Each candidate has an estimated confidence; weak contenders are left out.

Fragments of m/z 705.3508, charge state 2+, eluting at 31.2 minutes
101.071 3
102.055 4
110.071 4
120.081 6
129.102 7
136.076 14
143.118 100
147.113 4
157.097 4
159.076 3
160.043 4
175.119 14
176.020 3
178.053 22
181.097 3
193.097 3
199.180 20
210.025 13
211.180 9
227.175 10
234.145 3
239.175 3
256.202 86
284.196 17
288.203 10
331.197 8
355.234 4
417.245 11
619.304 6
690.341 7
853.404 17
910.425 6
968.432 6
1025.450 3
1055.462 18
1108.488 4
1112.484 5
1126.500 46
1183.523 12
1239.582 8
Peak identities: imm(E) 102.055, imm(Y) 136.076, a(1) 143.118, int AS 159.076, y(1) 175.119, a(2) 256.202, b(2) 284.196, y(2) 288.203, b(3) 355.234, y(3) 417.245, y(5) 619.304, y(6) 690.341, y(7) 853.404, y(8) 968.432, y(9) 1055.462, y(10)-H2O 1108.488, y(10) 1126.500, y(11) 1239.582
Potential peptides:
  [Carbamidomethyl]-LIASDYASDEIR (75%)
Observed mass: 1408.687 Da

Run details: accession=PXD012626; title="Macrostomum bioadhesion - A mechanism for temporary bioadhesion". The specimen is from Macrostomum lignano. Recorded for this sample: strain: DV1; material: adhesive footprints. Enzyme: trypsin. The fragmentation method was HCD, and the measurements were made on Q Exactive.